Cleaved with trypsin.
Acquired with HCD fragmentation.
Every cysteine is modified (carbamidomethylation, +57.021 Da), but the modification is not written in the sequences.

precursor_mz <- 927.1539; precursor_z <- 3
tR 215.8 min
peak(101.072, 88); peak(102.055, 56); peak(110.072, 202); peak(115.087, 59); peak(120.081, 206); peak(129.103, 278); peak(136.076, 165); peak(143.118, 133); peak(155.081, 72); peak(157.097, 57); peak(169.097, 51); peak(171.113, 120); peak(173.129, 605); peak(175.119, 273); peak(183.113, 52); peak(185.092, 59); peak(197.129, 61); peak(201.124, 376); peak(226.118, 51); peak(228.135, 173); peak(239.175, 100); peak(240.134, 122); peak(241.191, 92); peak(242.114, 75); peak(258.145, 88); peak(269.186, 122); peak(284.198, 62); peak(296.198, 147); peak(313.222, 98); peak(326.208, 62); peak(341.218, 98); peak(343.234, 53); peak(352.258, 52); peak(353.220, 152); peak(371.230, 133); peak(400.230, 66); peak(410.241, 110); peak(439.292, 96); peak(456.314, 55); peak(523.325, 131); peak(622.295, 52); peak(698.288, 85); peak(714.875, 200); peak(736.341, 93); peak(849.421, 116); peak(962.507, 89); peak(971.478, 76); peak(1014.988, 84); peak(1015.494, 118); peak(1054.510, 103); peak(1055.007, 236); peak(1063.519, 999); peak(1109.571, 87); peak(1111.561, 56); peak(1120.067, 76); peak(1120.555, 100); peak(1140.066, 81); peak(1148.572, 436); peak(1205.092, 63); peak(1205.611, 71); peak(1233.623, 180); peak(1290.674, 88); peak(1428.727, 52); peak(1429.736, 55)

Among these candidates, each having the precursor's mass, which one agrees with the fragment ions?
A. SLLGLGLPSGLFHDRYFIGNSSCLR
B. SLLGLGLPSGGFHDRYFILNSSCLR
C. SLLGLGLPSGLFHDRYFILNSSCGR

(B)
Count the b and y ions that match: 12 for A, 17 for B and 10 for C.

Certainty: very high
Explained peaks:
110.072,immonium H
120.081,immonium F
136.076,immonium Y
143.118,int. LG-28
157.097,int. PS-28
171.113,int. LG
173.129,a2
175.119,y1
183.113,b2-18
185.092,int. PS
201.124,b2
228.135,int. LN
242.114,int. PSG
284.198,int. LLG
296.198,b3-18
341.218,int. ILN
343.234,a4
353.220,b4-18
371.230,b4
523.325,b6-18
622.295,y5
714.875,y11^2
736.341,y6
849.421,y7
962.507,y8
971.478,y16^2
1014.988,y17^2
1015.494,y17^2 13C
1054.510,y18-18^2
1055.007,y18-17^2
1063.519,y18^2
1109.571,y9
1111.561,y19-17^2
1120.067,y19^2
1140.066,y20-17^2
1148.572,y20^2
1205.092,y21^2
1233.623,y22^2
1428.727,y11
1429.736,y11 13C